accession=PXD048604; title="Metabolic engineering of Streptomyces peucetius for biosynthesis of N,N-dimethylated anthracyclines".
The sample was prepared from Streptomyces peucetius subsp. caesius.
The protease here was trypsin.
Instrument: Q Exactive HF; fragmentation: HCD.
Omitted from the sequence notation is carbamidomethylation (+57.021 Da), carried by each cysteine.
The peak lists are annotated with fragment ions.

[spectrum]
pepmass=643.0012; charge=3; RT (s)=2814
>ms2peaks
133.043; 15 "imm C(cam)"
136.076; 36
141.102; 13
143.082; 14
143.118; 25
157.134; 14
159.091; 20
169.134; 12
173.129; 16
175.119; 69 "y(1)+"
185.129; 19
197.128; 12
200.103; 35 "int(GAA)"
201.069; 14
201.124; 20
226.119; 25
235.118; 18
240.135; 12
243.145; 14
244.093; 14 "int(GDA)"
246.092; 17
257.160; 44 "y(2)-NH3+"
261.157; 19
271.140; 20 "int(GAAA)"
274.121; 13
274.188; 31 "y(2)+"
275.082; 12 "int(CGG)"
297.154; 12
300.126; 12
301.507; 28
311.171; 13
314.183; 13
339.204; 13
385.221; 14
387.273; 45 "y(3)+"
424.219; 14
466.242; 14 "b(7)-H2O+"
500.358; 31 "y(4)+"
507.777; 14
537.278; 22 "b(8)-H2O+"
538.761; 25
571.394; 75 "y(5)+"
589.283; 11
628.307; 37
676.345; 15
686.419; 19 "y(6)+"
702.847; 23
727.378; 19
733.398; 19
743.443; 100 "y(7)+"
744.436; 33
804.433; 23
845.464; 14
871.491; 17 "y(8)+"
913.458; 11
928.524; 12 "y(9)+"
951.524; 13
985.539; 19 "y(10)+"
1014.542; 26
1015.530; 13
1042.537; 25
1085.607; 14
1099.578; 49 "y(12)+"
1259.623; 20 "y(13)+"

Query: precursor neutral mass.
Evaluating 3 × (m/z − 1.00728) gives 1925.982 Da.

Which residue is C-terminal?
R, that is, arginine.

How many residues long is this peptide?
22 residues in total.

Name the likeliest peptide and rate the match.
GGGIGAAALCGGGGQGDALIVR 99%

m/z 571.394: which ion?
Ion y(5)+ is the peak at m/z 571.394: the last 5 residues (ALIVR), charge 1+.

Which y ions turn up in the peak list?
y1, y2, y3, y4, y5, y6, y7, y8, y9, y10, y12 and y13.

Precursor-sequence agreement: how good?
theoretical_mz=642.9987; error=+4.0 ppm.

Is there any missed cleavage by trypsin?
The peptide contains none.